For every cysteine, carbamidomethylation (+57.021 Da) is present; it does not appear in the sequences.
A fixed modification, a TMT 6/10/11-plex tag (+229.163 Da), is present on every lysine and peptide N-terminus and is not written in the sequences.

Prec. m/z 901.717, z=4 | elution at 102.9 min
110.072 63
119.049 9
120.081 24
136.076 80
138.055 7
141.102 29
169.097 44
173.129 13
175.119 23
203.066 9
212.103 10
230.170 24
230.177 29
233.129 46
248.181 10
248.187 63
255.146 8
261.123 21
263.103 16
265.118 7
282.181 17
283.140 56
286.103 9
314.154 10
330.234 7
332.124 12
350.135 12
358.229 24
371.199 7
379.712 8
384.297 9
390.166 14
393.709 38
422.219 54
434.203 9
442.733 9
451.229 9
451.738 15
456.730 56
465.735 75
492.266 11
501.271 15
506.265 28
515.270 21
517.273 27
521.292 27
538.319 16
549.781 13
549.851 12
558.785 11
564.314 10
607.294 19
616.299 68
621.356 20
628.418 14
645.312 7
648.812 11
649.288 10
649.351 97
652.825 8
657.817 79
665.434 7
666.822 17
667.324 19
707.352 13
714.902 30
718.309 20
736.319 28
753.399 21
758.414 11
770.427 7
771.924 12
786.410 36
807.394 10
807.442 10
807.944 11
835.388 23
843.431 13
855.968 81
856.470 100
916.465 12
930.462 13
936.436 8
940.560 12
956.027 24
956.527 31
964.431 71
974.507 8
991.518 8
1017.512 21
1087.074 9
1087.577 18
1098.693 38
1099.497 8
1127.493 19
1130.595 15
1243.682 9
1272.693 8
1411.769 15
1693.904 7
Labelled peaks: {"175.119": "y1", "517.273": "y5", "770.427": "y7", "714.902": "y13²⁺", "771.924": "y14²⁺", "807.442": "y15²⁺", "855.968": "y16²⁺", "956.027": "y18²⁺", "1087.074": "y20²⁺", "358.229": "b1", "521.292": "b2", "649.351": "b3", "786.410": "b4", "393.709": "b4²⁺", "843.431": "b5", "422.219": "b5²⁺", "930.462": "b6", "465.735": "b6²⁺", "515.270": "b7²⁺", "558.785": "b8²⁺", "616.299": "b9²⁺", "666.822": "b10²⁺", "753.399": "y7-NH3", "916.465": "y8-NH3", "1017.512": "y9-NH3", "1130.595": "y10-NH3", "1243.682": "y11-NH3", "1411.769": "y13-NH3", "1693.904": "y16-NH3", "456.730": "b6-H2O²⁺", "506.265": "b7-H2O²⁺", "549.781": "b8-H2O²⁺", "607.294": "b9-H2O²⁺", "657.817": "b10-H2O²⁺", "707.352": "b11-H2O²⁺", "330.234": "a1", "621.356": "a3", "758.414": "a4", "141.102": "internal-PA-CO", "169.097": "internal-PA", "203.066": "internal-SD", "212.103": "internal-NP", "233.129": "internal-YP-CO", "261.123": "internal-YP", "263.103": "internal-FD", "265.118": "internal-TY", "282.181": "internal-IPA", "283.140": "internal-PAN", "332.124": "internal-FDS-H2O", "350.135": "internal-FDS", "451.229": "internal-PANPA", "564.314": "internal-PANPAL", "110.072": "imm H", "120.081": "imm F", "136.076": "imm Y", "230.170": "intact tag", "667.324": "b10²⁺+i", "807.944": "y15²⁺+i", "856.470": "y16²⁺+i", "956.527": "y18²⁺+i", "1087.577": "y20²⁺+i"}
Possible peptides:
- QYQHGSVSDTVFDSIPANPALLTYPRPGTSR (near certain, 99%)
PTMs: only the fixed ones
Theoretical neutral mass: 3602.8320 Da
Matched intensity: 74%
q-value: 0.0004
Protein match: Plakophilin-2 (PKP2, Q99959)
Location: 220-250
Protein's organism: Homo sapiens
Precursor neutral mass: 3602.839 Da

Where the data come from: Source species: Homo sapiens. The digesting enzyme was trypsin. The measurements used Q Exactive HF as the mass spectrometer and HCD for fragmentation.